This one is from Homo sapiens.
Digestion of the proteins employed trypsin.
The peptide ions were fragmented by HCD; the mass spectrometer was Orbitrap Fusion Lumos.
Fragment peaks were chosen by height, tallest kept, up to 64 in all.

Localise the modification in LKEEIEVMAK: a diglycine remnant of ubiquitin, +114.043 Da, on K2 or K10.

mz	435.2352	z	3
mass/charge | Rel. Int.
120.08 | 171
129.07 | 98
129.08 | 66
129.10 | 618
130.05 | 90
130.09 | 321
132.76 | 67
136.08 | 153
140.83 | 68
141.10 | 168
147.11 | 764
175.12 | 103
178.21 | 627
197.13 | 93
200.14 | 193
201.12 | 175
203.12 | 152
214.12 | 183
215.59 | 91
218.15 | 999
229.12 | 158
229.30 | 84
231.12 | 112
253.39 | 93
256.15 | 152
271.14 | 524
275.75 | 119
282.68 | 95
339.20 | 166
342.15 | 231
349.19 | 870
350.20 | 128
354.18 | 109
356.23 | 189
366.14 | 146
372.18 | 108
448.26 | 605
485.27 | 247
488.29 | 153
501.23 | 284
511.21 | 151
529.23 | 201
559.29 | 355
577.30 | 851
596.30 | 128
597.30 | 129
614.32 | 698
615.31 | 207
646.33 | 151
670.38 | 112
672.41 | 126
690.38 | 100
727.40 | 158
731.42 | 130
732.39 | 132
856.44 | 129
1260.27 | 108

With the modification on K2 there is a fit to y_2 at 218.15, y_3 at 349.19 and y_5 at 577.30; with it on K10 there is not. K2 carries the modification: LK[+114.0429]EEIEVMAK.

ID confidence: 99%
Peak annotations:
129.10: y_1-H2O
130.09: y_1-NH3
147.11: y_1
200.14: y_2-H2O
201.12: y_2-NH3
203.12: VM-CO internal
218.15: y_2
229.12: EV internal
231.12: VM internal
339.20: b_2-NH3
349.19: y_3
356.23: b_2
448.26: y_4
485.27: b_3
501.23: K[+114.0429]EE internal
559.29: y_5-H2O
577.30: y_5
596.30: b_4-H2O
614.32: b_4
690.38: y_6
727.40: b_5
856.44: b_6